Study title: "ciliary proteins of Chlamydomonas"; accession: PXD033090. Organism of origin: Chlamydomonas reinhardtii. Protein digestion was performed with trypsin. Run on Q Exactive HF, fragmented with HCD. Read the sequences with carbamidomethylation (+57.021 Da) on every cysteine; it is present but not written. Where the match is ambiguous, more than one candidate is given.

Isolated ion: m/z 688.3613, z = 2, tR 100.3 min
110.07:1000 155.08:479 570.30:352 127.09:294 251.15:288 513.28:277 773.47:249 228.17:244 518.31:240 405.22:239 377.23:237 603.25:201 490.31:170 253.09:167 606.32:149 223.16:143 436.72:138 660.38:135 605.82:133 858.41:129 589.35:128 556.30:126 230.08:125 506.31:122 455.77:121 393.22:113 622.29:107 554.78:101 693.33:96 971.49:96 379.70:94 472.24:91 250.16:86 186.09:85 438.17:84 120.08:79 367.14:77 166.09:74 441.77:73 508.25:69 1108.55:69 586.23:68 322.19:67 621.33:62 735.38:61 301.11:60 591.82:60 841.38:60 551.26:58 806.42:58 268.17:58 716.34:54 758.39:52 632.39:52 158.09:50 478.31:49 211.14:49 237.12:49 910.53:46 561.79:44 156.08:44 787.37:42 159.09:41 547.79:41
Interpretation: GPLHLAALHDNAF
Confidence in the match: 0.99
Mods: none
Matched intensity: 80%
Bonds covered: 11 of 12
Species: Chlamydomonas reinhardtii
Cleavage: one end was not made by the enzyme
Peaks accounted for: {"110.07": "Imm-H", "155.08": "b_2", "570.30": "b_11²⁺", "127.09": "a_2", "251.15": "internal-LH", "513.28": "b_10²⁺", "773.47": "b_8", "518.31": "b_5", "405.22": "b_4", "377.23": "a_4", "603.25": "y_5", "490.31": "a_5", "253.09": "internal-HD", "606.32": "b_12²⁺+i", "223.16": "internal-LH-CO", "660.38": "b_7", "605.82": "b_12²⁺", "858.41": "y_8", "589.35": "b_6", "230.08": "internal-DN", "455.77": "b_9²⁺", "393.22": "internal-HLAA", "554.78": "y_10²⁺", "971.49": "y_9", "250.16": "b_3-H2O", "186.09": "internal-NA", "438.17": "internal-HDNA", "120.08": "Imm-F", "367.14": "internal-HDN", "166.09": "y_1", "1108.55": "y_10", "586.23": "y_5-NH3", "322.19": "internal-HLA", "301.11": "internal-DNA", "841.38": "y_8-NH3", "268.17": "b_3", "716.34": "y_6", "632.39": "a_7", "158.09": "internal-NA-CO", "211.14": "internal-PL", "237.12": "y_2", "910.53": "b_9", "561.79": "b_11-NH3²⁺", "787.37": "y_7"}